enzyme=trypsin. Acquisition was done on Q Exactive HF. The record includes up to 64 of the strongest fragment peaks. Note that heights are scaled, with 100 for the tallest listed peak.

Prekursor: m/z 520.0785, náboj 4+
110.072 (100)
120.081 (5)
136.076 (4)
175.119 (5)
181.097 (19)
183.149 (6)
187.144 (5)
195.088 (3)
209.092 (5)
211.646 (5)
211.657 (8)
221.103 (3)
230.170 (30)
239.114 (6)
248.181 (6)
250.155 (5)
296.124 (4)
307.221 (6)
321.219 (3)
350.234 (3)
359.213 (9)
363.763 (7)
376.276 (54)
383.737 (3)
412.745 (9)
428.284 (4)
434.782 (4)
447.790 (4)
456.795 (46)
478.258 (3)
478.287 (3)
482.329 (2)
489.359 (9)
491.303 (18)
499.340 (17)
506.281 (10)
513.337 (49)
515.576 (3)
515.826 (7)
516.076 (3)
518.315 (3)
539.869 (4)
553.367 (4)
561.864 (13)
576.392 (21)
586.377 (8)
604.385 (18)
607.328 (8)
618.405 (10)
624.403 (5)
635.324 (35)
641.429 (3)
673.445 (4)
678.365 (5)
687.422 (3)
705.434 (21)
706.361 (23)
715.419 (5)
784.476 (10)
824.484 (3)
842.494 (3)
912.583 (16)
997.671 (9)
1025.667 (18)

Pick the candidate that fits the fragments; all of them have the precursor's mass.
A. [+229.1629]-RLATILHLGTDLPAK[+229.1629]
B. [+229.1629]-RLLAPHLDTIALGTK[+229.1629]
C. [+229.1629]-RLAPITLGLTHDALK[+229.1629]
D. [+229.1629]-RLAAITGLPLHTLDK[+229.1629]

Pick D, [+229.1629]-RLAAITGLPLHTLDK[+229.1629].

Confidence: near certain
Fragment matches: y1 at 376.28 | y2 at 491.30 | y3 at 604.39 | y4 at 705.43 | y5 at 842.49 | b4 at 641.43 | b4²⁺ at 321.22 | b6²⁺ at 428.28 | b7 at 912.58 | b7²⁺ at 456.80 | b8 at 1025.67 | b8²⁺ at 513.34 | b9²⁺ at 561.86 | b10²⁺ at 618.41 | y3-H2O at 586.38 | y4-H2O at 687.42 | y5-H2O at 824.48 | y5-H2O²⁺ at 412.75 | b2-NH3 at 482.33 | b3-NH3 at 553.37 | b4-NH3 at 624.40 | b7-H2O²⁺ at 447.79 | a8 at 997.67 | parent-H2O⁴⁺ at 515.58 | parent-NH3⁴⁺ at 515.83 | internal HT-H2O at 221.10 | internal HT at 239.11 | H immonium at 110.07 | whole tag at 230.17 | parent-NH3⁴⁺ isotope at 516.08